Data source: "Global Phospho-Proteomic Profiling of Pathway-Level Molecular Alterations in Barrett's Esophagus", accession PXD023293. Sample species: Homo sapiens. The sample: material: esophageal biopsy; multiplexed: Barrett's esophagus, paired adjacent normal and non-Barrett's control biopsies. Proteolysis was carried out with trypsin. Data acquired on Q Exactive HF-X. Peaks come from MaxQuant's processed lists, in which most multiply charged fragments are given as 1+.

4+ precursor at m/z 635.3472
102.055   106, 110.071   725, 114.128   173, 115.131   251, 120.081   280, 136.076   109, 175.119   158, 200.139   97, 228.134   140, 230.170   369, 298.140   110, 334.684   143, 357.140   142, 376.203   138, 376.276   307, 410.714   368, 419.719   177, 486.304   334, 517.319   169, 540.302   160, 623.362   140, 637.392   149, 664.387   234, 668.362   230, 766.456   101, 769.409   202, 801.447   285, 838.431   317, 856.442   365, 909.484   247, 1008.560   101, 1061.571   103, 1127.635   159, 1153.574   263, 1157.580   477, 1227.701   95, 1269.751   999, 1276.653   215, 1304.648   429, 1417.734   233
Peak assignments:
y1: 175.119
y4: 486.304
y5: 623.362
y8: 909.484
y9: 1008.560
b3: 517.319
b4: 664.387
b5: 801.447
b9: 1157.580
b10: 1304.648
b11: 1417.734
a10: 1276.653
int(PSGD): 357.140
immonium H: 110.071
immonium F: 120.081
whole tag: 230.170
Match: (+229.16)-SISFHPSGDFILVGTQHPTLR
Match confidence: very strong, 99%
Modifications: a TMT 6/10/11-plex tag on the N-terminus | Chemical formula: C113[13C]4H181N30[15N]O32 | Monoisotopic mass: 2537.3593 Da | Mass error: +0.1 ppm | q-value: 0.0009 | Neutral mass: 2537.360 Da | Order taken from the database: S1-S3, P6-D9, G14-Q16, P18-L20